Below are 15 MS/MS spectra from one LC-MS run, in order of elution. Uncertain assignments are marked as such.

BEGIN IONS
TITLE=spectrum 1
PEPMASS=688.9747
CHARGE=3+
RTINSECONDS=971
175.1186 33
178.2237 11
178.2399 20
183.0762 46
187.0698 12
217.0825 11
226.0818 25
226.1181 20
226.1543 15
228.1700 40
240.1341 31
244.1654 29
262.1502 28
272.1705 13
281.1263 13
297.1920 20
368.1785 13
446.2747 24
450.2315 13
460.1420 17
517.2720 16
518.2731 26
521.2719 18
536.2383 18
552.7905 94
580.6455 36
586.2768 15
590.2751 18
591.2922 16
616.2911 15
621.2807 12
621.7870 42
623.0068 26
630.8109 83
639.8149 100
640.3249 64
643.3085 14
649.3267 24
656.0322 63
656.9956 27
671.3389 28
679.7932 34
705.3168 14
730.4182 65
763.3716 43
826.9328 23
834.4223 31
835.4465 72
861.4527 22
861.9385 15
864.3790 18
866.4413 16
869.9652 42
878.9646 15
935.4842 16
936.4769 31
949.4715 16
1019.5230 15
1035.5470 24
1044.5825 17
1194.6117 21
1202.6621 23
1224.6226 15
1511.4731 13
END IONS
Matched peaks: 175.1186 y1, 262.1502 y2, 450.2315 y4, 521.2719 y5, 649.3267 y6, 763.3716 y7, 949.4715 y9, 281.1263 b5^2, 861.9385 y17-H3PO4^2, 217.0825 a2
Plausible peptides:
1. EDSKTSTS[+79.9663]VTSVNQASTSR (prob. 20%)
2. EDS[+79.9663]KTSTSVTSVNQASTSR (prob. 20%)
3. EDSKTS[+79.9663]TSVTSVNQASTSR (prob. 15%)
4. EDSKT[+79.9663]STSVTSVNQASTSR (prob. 10%)
5. other (prob. 35%)
These differ only in where the modification sits.

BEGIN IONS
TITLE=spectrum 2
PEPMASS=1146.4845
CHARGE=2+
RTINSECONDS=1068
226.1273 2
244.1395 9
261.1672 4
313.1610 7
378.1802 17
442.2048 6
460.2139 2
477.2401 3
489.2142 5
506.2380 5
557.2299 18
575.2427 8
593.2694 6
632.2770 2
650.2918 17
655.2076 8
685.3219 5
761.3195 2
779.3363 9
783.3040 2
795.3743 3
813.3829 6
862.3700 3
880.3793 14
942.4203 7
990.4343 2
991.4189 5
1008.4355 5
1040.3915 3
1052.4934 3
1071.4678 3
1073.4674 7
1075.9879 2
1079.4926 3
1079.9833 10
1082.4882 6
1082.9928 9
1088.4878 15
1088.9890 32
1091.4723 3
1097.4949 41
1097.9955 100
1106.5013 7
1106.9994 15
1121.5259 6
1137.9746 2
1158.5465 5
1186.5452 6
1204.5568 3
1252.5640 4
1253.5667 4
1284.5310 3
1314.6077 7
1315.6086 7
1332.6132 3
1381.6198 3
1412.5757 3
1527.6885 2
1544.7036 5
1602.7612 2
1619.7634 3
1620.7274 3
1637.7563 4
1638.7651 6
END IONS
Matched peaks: 378.1802 y3, 506.2380 y4, 593.2694 y5, 650.2918 y6, 779.3363 y7, 880.3793 y8, 1008.4355 y9, 1121.5259 y10, 1252.5640 y11, 1381.6198 y12, 1637.7563 y14, 244.1395 b2, 655.2076 b5, 783.3040 b6, 1040.3915 b8, 1284.5310 b10, 1412.5757 b11, 489.2142 y4-NH3, 632.2770 y6-H2O, 761.3195 y7-H2O, 862.3700 y8-H2O, 990.4343 y9-H2O, 991.4189 y9-NH3, 1619.7634 y14-H2O, 1620.7274 y14-NH3, 226.1273 b2-H2O, 313.1610 b3-H3PO4, 442.2048 b4-H3PO4, 557.2299 b5-H3PO4, 685.3219 b6-H3PO4, 813.3829 b7-H3PO4, 942.4203 b8-H3PO4, 1073.4674 b9-H3PO4, 1186.5452 b10-H3PO4, 1314.6077 b11-H3PO4, 1544.7036 b13-H3PO4, 1097.4949 precursor-H3PO4^2, 1137.9746 precursor-NH3^2, 1097.9955 precursor-H3PO4^2 isotope, 1253.5667 y11 isotope, 1315.6086 b11-H3PO4 isotope, 1638.7651 y14 isotope
Plausible peptides:
1. RSS[+79.9663]EDKQEMLQTEGSQC[+57.0215]AK (prob. 70%)
2. RS[+79.9663]SEDKQEMLQTEGSQC[+57.0215]AK (prob. 25%)
These differ only in where the modification sits.
Protein match: V-type proton ATPase subunit H (Atp6v1h, Q8BVE3)

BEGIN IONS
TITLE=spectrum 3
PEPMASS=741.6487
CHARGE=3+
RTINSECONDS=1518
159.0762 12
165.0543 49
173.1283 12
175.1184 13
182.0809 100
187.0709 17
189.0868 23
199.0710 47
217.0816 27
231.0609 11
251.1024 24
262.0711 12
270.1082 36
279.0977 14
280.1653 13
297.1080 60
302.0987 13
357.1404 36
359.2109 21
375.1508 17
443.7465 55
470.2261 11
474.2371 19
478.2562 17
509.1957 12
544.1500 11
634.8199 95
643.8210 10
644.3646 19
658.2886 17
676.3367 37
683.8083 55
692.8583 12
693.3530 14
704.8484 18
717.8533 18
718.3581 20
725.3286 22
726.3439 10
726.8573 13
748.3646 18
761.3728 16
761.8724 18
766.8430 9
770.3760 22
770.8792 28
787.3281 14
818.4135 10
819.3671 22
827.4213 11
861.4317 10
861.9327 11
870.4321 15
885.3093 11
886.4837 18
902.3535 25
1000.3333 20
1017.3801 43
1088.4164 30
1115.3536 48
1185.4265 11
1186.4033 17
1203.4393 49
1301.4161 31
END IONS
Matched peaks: 175.1184 y1, 886.4837 y8, 443.7465 y8^2, 683.8083 y12^2, 217.0816 b2, 375.1508 b4, 478.2562 y9-H3PO4^2, 634.8199 y12-H3PO4^2, 725.3286 y13-H3PO4^2, 819.3671 y15-H3PO4^2, 199.0710 b2-H2O, 270.1082 b3-H2O, 357.1404 b4-H2O, 470.2261 b5-H2O, 189.0868 a2
Plausible peptides:
1. DTASLSTT[+79.9663]PSES[+79.9663]PRAQATSR (prob. 85%)
2. other (prob. 15%)
Bond coverage: 5 of 19 | Protein match: Gephyrin (Gphn, Q8BUV3) | Order not fixed by the main ion series: D1-T2, A3-S4, L5-T8, P9-S12, P13-S19

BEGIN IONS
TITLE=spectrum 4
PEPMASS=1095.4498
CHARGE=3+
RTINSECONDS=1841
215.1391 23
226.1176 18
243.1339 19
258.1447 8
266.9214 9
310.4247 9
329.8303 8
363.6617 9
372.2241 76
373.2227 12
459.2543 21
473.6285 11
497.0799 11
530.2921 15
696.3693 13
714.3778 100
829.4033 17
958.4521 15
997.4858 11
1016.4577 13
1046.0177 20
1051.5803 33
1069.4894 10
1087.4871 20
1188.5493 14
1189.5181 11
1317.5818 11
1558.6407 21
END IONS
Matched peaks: 372.2241 y3, 459.2543 y4, 530.2921 y5, 714.3778 y7, 829.4033 y8, 958.4521 y9, 1087.4871 y10, 1188.5493 y11, 1317.5818 y12, 243.1339 b2, 1016.4577 b10, 258.1447 y2-NH3, 696.3693 y7-H2O, 1069.4894 y10-H2O, 215.1391 a2, 226.1176 internal-QP
Plausible peptides:
1. ELVGDTGSQEGDNEQPS[+79.9663]GSETEEDPSASPQK (prob. 50%)
2. ELVGDTGSQEGDNEQPSGS[+79.9663]ETEEDPSASPQK (prob. 20%)
3. ELVGDTGS[+79.9663]QEGDNEQPSGSETEEDPSASPQK (prob. 15%)
4. ELVGDT[+79.9663]GSQEGDNEQPSGSETEEDPSASPQK (prob. 5%)
These differ only in where the modification sits.
Protein match: Small integral membrane protein 13 (Smim13, E9Q942)

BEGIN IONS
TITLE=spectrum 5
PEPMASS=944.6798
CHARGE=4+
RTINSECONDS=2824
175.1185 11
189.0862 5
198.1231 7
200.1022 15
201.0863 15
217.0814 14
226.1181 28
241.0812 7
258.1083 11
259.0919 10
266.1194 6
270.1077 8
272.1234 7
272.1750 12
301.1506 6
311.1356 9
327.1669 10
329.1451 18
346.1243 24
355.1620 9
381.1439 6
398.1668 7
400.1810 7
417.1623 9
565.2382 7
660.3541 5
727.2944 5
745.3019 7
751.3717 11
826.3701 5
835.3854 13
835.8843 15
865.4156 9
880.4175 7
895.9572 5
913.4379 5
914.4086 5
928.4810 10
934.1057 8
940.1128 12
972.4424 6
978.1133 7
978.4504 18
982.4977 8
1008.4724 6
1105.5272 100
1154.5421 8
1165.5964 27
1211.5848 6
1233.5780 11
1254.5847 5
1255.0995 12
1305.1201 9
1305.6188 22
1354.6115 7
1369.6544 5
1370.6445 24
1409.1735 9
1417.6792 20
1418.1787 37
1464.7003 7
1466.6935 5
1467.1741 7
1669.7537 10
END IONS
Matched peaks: 175.1185 y1, 226.1181 y3^2, 751.3717 y6, 880.4175 y7, 1008.4724 y8, 1105.5272 y9, 1233.5780 y10, 1669.7537 y14, 835.3854 y14^2, 914.4086 y16^2, 978.1133 y26^3, 200.1022 b3, 329.1451 b4, 400.1810 b5, 745.3019 b8, 1370.6445 b14, 1254.5847 y23-H3PO4^2, 1305.1201 y24-H3PO4^2, 1417.6792 y26-H3PO4^2, 311.1356 b4-H2O, 727.2944 b8-H2O, 826.3701 b9-H2O, 1154.5421 b24-H3PO4^2, 301.1506 a4, 189.0862 internal-TS, 201.0863 internal-AE, 217.0814 internal-SE, 241.0812 internal-EE-H2O, 258.1083 internal-QE, 259.0919 internal-EE, 272.1234 internal-AEA, 327.1669 internal-PQT, 346.1243 internal-SEE, 355.1620 internal-PQE, 417.1623 internal-EASE, 565.2382 internal-PSDHQ, 835.8843 y14^2 isotope, 978.4504 y26^3 isotope, 1305.6188 y24-H3PO4^2 isotope, 1418.1787 y26-H3PO4^2 isotope
Plausible peptides:
1. AGAEASEEVPQTSLS[+79.9663]SARPGTPSDHQPQEATQFER (prob. 35%)
2. AGAEASEEVPQTSLSS[+79.9663]ARPGTPSDHQPQEATQFER (prob. 30%)
3. AGAEASEEVPQTSLSSARPGT[+79.9663]PSDHQPQEATQFER (prob. 25%)
4. AGAEASEEVPQTS[+79.9663]LSSARPGTPSDHQPQEATQFER (prob. 10%)
These differ only in where the modification sits.
Protein match: GRB10-interacting GYF protein 2 (Gigyf2, Q6Y7W8)

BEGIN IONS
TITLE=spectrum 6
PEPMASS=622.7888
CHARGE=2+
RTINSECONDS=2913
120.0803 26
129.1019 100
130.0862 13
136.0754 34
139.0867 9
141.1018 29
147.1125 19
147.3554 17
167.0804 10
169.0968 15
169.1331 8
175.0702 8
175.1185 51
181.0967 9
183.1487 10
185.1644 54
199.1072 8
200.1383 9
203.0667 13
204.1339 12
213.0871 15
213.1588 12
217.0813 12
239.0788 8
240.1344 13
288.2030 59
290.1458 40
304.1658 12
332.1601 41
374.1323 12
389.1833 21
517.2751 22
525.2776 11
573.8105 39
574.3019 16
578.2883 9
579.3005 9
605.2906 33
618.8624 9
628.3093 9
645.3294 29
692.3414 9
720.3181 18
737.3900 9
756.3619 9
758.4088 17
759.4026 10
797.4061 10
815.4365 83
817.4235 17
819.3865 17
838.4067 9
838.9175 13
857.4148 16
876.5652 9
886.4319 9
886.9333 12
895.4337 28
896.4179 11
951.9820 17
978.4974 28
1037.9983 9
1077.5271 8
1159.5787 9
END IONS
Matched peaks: 175.1185 y1, 288.2030 y2, 517.2751 y4, 645.3294 y5, 758.4088 y6, 815.4365 y7, 978.4974 y8, 628.3093 y5-NH3, 169.0968 b2-H3PO4, 332.1601 b3-H3PO4, 389.1833 b4-H3PO4, 239.0788 a2, 136.0754 imm. Y
Plausible peptides:
1. S[+79.9663]VYGLQNDIR (prob. 99%)
Bond coverage: 7 of 9 | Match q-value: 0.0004 | Protein match: Regulator of G-protein signaling 7 (Rgs7, O54829) | Order not fixed by the main ion series: S1-V2, N7-D8

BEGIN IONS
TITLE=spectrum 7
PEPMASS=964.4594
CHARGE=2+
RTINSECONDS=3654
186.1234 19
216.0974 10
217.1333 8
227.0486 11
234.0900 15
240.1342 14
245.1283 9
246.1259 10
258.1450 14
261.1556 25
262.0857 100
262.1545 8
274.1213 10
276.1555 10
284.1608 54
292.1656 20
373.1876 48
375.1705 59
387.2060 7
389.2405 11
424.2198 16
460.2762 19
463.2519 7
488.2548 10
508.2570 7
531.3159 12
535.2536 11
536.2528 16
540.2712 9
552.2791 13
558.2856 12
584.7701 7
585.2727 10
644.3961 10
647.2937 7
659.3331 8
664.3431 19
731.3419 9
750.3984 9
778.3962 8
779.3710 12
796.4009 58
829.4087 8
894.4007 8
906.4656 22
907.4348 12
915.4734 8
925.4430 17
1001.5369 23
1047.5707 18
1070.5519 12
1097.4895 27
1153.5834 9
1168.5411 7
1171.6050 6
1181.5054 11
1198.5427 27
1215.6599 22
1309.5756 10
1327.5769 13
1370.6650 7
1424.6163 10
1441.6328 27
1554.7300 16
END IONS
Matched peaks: 276.1555 y2, 389.2405 y3, 460.2762 y4, 531.3159 y5, 644.3961 y6, 1001.5369 y9, 1168.5411 y10, 584.7701 y10^2, 258.1450 b3, 558.2856 b6, 659.3331 b7, 1070.5519 y10-H3PO4, 1171.6050 y11-H3PO4, 240.1342 b3-H2O, 540.2712 b6-H2O, 829.4087 b9-H3PO4, 1370.6650 b14-H3PO4, 915.4734 precursor-H3PO4^2, 585.2727 y10^2 isotope
Plausible peptides:
1. GSLGKDTTS[+79.9663]PMELAALEK (prob. 98%)
Bond coverage: 10 of 17 | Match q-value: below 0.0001 | Protein match: Phosphofurin acidic cluster sorting protein 1 (Pacs1, Q8K212) | Order not fixed by the main ion series: G1-L3, G4-D6, P10-E12, E17-K18
Probably co-isolated: TC[+57.0215]LLNETGDEPFQYKN (2+, m/z 964.94): 261.1556 y2, 262.0857 b2, 375.1705 b3, 424.2198 y3, 488.2548 b4, 552.2791 y4, 731.3419 b6, 796.4009 y6, 925.4430 y7, 1097.4895 y9, 1198.5427 y10, 1327.5769 y11, 1441.6328 y12

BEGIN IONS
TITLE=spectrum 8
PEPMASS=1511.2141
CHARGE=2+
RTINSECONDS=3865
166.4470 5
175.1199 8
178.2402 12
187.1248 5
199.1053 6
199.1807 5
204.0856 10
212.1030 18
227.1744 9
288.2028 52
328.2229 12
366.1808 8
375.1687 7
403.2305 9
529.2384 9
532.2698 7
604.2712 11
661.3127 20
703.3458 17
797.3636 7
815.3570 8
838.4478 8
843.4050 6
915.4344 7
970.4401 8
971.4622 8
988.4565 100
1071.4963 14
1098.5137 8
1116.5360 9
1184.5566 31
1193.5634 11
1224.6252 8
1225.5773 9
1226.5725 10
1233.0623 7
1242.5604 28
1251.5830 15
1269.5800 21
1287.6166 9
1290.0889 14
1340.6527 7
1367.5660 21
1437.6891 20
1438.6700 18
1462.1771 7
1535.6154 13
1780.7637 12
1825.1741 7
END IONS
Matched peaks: 175.1199 y1, 288.2028 y2, 403.2305 y3, 532.2698 y4, 661.3127 y5, 988.4565 y8, 1367.5660 y11, 1780.7637 y16, 227.1744 b2, 328.2229 b3, 970.4401 y8-H2O, 1071.4963 y9-H3PO4, 1269.5800 y11-H3PO4, 1340.6527 y12-H3PO4, 1437.6891 y13-H3PO4, 1233.0623 y23-H2O^2, 838.4478 b8-H2O, 1224.6252 b12-NH3, 199.1807 a2, 212.1030 internal-PN, 375.1687 internal-PGYG, 529.2384 internal-PNPGY, 604.2712 internal-PGYGTQ
Plausible peptides:
1. LLTPNPGYGTQVGTSPAPTT[+79.9663]PTEEEDLR (prob. 90%)
Bond coverage: 10 of 27 | Protein match: Mucolipin-1 (Mcoln1, Q99J21) | Order not fixed by the main ion series: P4-V12, G13-A17, P18-T20, P21-E23

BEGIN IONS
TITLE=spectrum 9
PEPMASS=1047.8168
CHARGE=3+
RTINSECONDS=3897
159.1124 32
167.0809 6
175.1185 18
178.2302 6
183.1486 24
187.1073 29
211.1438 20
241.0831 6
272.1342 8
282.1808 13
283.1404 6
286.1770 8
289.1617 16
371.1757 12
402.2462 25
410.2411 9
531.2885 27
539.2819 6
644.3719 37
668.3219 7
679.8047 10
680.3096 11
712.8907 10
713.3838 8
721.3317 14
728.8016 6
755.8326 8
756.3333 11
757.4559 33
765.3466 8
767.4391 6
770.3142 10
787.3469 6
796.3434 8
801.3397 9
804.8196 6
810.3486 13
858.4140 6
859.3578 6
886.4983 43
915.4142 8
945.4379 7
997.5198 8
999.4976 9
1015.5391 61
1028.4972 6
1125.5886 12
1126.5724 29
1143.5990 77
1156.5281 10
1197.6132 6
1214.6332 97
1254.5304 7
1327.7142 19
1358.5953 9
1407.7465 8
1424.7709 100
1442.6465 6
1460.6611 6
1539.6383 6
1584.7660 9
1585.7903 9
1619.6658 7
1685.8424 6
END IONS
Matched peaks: 175.1185 y1, 289.1617 y2, 402.2462 y3, 531.2885 y4, 644.3719 y5, 757.4559 y6, 886.4983 y7, 1015.5391 y8, 1143.5990 y9, 1214.6332 y10, 1327.7142 y11, 1424.7709 y12, 712.8907 y12^2, 1685.8424 y14, 187.1073 b2, 286.1770 b3, 1254.5304 b11, 728.8016 b13^2, 272.1342 y2-NH3, 1125.5886 y9-H2O, 1126.5724 y9-NH3, 1197.6132 y10-NH3, 1407.7465 y12-NH3, 1028.4972 b10-H3PO4, 1358.5953 b13-H3PO4, 679.8047 b13-H3PO4^2, 770.3142 b14-H2O^2, 810.3486 b15-H3PO4^2, 915.4142 b17-H3PO4^2, 159.1124 a2, 183.1486 internal-PL-CO, 211.1438 internal-PL, 282.1808 internal-PLA, 371.1757 internal-C[+57.0215]PL, 410.2411 internal-PLAQ, 539.2819 internal-PLAQE, 668.3219 internal-PLAQEE, 680.3096 b13-H3PO4^2 isotope
Plausible peptides:
1. SVVNS[+79.9663]PHHSTQSDTC[+57.0215]PLAQEEILEINR (prob. 45%)
2. SVVNSPHHS[+79.9663]TQSDTC[+57.0215]PLAQEEILEINR (prob. 20%)
3. SVVNSPHHST[+79.9663]QSDTC[+57.0215]PLAQEEILEINR (prob. 20%)
4. SVVNSPHHSTQS[+79.9663]DTC[+57.0215]PLAQEEILEINR (prob. 10%)
These differ only in where the modification sits.
Protein match: Voltage-gated potassium channel KCNC1 (Kcnc1, P15388)

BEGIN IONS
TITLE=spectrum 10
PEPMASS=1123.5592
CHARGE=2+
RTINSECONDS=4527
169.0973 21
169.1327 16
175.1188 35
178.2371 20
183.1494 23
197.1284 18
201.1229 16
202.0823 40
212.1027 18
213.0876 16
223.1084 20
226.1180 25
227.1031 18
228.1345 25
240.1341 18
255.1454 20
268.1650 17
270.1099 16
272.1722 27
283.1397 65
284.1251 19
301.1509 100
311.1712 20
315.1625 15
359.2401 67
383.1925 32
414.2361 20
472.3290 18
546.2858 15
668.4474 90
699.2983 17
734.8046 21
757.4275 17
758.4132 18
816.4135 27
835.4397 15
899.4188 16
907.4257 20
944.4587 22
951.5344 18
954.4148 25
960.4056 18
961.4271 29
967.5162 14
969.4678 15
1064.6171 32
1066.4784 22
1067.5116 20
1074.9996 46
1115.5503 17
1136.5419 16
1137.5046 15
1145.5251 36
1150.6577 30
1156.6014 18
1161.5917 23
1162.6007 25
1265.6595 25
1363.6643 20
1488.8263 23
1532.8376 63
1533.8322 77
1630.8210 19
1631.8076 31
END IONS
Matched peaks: 175.1188 y1, 359.2401 y3, 472.3290 y4, 668.4474 y6, 835.4397 y7, 1363.6643 y12, 1630.8210 y15, 202.0823 b2, 301.1509 b3, 414.2361 b4, 1150.6577 y11-H3PO4, 1532.8376 y15-H3PO4, 283.1397 b3-H2O, 284.1251 b3-NH3, 268.1650 internal-PGL, 270.1099 internal-DPG, 383.1925 internal-DPGL, 1533.8322 y15-H3PO4 isotope
Plausible peptides:
1. NSVLSDPGLDSPQTS[+79.9663]PVILAR (prob. 95%)
Bond coverage: 10 of 20 | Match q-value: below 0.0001 | Protein match: Rho guanine nucleotide exchange factor 11 (Arhgef11, Q68FM7) | Order not fixed by the main ion series: N1-S2, S5-D6, P7-L9, D10-T14, P16-V17, L19-A20

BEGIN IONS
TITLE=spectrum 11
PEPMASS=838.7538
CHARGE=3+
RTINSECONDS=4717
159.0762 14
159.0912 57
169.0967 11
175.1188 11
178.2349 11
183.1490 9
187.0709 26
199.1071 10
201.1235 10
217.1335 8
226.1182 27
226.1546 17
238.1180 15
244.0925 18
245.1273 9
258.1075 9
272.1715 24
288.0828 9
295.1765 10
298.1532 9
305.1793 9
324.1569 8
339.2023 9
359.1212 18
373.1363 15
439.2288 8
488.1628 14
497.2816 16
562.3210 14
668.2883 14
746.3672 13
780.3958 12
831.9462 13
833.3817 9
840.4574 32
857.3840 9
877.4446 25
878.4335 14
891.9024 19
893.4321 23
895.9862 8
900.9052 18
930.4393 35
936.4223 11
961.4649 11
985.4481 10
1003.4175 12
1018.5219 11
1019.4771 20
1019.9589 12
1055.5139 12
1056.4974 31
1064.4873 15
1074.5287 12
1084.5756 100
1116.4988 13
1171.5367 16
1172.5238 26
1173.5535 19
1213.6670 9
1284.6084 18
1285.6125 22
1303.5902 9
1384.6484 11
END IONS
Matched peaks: 175.1188 y1, 272.1715 y2, 840.4574 y8, 1084.5756 y10, 226.1546 b2, 1003.4175 b9, 1116.4988 b10, 295.1765 b3-H3PO4, 1018.5219 b10-H3PO4, 159.0912 imm. W
Plausible peptides:
1. KPS[+79.9663]PAESPELWKPFPAIASEPR (prob. 70%)
2. KPSPAES[+79.9663]PELWKPFPAIASEPR (prob. 20%)
These differ only in where the modification sits.
Protein match: Chromosome alignment-maintaining phosphoprotein 1 (Champ1, Q8K327)

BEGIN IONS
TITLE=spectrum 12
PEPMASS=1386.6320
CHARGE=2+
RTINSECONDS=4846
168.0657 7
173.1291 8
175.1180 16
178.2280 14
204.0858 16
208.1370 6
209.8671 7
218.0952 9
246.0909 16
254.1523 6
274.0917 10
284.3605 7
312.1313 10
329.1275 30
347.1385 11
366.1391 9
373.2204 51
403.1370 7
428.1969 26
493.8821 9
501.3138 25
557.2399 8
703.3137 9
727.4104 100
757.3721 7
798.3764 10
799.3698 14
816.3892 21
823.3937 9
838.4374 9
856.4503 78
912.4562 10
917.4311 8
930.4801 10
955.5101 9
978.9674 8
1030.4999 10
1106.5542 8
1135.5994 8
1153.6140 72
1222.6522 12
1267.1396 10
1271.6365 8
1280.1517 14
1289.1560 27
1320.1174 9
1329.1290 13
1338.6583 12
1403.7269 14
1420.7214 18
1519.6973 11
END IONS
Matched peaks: 175.1180 y1, 373.2204 y3, 501.3138 y4, 727.4104 y6, 856.4503 y7, 955.5101 y8, 1153.6140 y10, 246.0909 b2, 347.1385 b3, 703.3137 b6, 816.3892 b7, 838.4374 y7-H2O, 1135.5994 y10-H2O, 1222.6522 y11-H3PO4, 1420.7214 y13-H3PO4, 329.1275 b3-H2O, 428.1969 b4-H2O, 557.2399 b5-H2O, 798.3764 b7-H2O, 799.3698 b7-NH3, 912.4562 b8-NH3, 218.0952 a2
Plausible peptides:
1. NMTVEQLLTGS[+79.9663]PTS[+79.9663]PTVEPEKPTR (prob. 80%)
2. NMTVEQLLT[+79.9663]GSPTS[+79.9663]PTVEPEKPTR (prob. 15%)
These differ only in where the modification sits.
Protein match: (E3-independent) E2 ubiquitin-conjugating enzyme UBE2O (Ube2o, Q6ZPJ3)

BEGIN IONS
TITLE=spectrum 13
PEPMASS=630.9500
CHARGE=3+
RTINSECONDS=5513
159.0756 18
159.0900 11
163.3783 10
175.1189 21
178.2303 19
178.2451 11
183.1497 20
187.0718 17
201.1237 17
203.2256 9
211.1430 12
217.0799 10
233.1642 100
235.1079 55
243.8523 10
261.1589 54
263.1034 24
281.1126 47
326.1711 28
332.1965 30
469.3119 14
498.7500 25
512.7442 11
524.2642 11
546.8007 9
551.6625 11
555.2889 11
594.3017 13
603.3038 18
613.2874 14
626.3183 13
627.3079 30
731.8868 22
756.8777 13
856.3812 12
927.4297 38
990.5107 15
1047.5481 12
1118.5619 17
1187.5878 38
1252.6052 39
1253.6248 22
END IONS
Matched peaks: 281.1126 y2, 261.1589 b2, 332.1965 b3, 990.5107 b8, 524.2642 b9^2, 1118.5619 b10, 263.1034 y2-H2O, 1187.5878 b11-H3PO4, 594.3017 b11-H3PO4^2, 756.8777 b14-H3PO4^2, 233.1642 a2, 159.0756 internal-EG-CO, 183.1497 internal-PL-CO, 187.0718 internal-EG, 211.1430 internal-PL, 326.1711 internal-PLD
Plausible peptides:
1. FLALMREEGAS[+79.9663]PLDFD (prob. 90%)
Bond coverage: 6 of 15 | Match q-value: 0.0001 | Protein match: Vesicle-fusing ATPase (Nsf, P46460) | Order not fixed by the main ion series: F1-L2, L4-E8, S11-D14, F15-D16

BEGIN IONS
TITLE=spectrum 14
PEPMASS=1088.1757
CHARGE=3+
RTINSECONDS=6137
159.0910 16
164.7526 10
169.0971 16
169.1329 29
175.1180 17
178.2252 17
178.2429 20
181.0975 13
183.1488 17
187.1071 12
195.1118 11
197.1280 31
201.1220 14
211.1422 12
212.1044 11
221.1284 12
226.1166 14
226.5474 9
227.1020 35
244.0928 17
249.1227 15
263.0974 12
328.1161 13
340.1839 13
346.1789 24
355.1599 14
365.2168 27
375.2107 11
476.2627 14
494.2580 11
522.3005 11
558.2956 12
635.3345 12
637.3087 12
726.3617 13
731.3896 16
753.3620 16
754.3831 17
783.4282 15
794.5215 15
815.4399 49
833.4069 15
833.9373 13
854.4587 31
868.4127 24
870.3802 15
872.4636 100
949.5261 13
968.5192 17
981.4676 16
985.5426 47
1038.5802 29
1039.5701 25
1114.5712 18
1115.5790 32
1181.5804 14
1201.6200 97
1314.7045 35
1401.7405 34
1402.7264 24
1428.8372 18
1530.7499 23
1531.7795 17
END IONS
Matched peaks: 175.1180 y1, 476.2627 y4, 815.4399 y7, 872.4636 y8, 985.5426 y9, 1201.6200 y11, 1314.7045 y12, 1401.7405 y13, 854.4587 y8-H2O, 968.5192 y9-NH3, 949.5261 b10-H3PO4, 340.1839 internal-PLE
Plausible peptides:
1. GPPSRKGS[+79.9663]LSIEDT[+79.9663]FESISELGPLELMGR (prob. 15%)
2. GPPS[+79.9663]RKGSLSIEDT[+79.9663]FESISELGPLELMGR (prob. 15%)
3. GPPS[+79.9663]RKGSLS[+79.9663]IEDTFESISELGPLELMGR (prob. 10%)
4. GPPSRKGS[+79.9663]LS[+79.9663]IEDTFESISELGPLELMGR (prob. 10%)
5. other (prob. 50%)
These differ only in where the modification sits.

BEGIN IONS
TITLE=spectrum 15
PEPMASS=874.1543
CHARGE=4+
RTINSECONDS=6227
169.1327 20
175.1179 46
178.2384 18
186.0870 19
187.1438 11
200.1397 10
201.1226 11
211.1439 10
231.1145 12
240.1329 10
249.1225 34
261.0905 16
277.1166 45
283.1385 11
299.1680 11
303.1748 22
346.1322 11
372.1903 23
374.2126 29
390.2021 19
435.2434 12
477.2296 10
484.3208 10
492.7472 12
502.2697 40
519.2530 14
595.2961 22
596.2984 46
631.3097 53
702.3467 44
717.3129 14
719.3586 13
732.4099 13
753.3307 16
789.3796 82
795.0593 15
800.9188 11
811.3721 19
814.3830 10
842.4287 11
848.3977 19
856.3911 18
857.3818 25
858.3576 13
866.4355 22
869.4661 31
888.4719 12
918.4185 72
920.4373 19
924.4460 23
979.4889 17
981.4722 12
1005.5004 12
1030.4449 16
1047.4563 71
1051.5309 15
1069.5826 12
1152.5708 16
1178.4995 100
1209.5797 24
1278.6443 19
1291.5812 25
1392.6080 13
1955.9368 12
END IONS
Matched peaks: 175.1179 y1, 303.1748 y2, 374.2126 y3, 502.2697 y4, 631.3097 y5, 702.3467 y6, 789.3796 y7, 918.4185 y8, 1047.4563 y9, 1178.4995 y10, 1291.5812 y11, 277.1166 b2, 390.2021 b3, 753.3307 b6, 1030.4449 y9-NH3, 372.1903 b3-H2O, 519.2530 b4-H2O, 249.1225 a2, 186.0870 internal-AN, 261.0905 internal-ME, 299.1680 internal-LAN, 477.2296 internal-IFSE
Plausible peptides:
1. EFIFSELLANLYSC[+57.0215]GDQNTLMEESAEQAQR (prob. 99%)
Bond coverage: 14 of 29 | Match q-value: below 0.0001 | Protein match: Dynamin-1 (Dnm1, P39053) | Order not fixed by the main ion series: E1-F2, F4-E6, L7-T19

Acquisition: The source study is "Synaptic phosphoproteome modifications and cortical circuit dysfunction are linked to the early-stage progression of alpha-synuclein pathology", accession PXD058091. The sample was taken from Mus musculus. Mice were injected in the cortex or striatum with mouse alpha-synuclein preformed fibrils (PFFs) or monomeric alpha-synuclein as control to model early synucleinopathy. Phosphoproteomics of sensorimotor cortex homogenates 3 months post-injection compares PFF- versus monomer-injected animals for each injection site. Recorded for this sample: strain: C57; material: sensorimotor cortex homogenate; treatment: alpha-synuclein preformed fibrils; time: 3 months post-injection; extract: phosphopeptide enrichment (PolyMAC). Protease used: trypsin. MS2 spectra: HCD, acquired on Orbitrap Fusion Lumos.